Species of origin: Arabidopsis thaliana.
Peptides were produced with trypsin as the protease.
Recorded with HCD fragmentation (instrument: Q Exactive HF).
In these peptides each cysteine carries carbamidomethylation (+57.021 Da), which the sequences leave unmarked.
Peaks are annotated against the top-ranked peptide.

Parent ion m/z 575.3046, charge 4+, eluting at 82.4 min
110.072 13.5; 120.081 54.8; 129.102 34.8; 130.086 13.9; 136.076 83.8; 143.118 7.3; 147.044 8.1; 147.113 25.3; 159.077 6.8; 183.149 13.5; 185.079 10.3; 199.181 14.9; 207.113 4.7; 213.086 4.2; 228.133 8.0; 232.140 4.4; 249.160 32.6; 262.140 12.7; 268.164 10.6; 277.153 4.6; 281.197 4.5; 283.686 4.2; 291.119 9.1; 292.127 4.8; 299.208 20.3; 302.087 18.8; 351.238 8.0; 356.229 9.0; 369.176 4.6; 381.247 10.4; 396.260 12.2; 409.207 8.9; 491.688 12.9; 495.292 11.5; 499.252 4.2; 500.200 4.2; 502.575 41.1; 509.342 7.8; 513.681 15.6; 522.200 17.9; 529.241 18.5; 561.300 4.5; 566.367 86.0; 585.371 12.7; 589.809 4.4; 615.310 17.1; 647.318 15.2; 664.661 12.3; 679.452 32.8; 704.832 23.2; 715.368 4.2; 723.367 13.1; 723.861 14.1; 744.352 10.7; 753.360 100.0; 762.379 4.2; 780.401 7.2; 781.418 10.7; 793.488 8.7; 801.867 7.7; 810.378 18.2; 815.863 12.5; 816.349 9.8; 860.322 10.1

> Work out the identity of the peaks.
{"147.11": "y1", "262.14": "y2", "409.21": "y3", "589.81": "y9^2", "647.32": "y10^2", "704.83": "y11^2", "753.36": "y12^2", "502.58": "y12^3", "810.38": "y13^2", "299.21": "b3", "396.26": "b4", "509.34": "b5", "566.37": "b6", "283.69": "b6^2", "679.45": "b7", "793.49": "b8", "129.10": "y1-H2O", "130.09": "y1-NH3", "744.35": "y12-H2O^2", "801.87": "y13-NH3^2", "281.20": "b3-H2O", "213.09": "PD internal", "228.13": "LN internal", "268.16": "AVP internal", "381.25": "AVPL internal", "495.29": "PLGLN internal", "120.08": "immonium F"}

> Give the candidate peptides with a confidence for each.
KAVPLGLNPDDELIREEFDK
Confidence: 99%
Other possibilities: none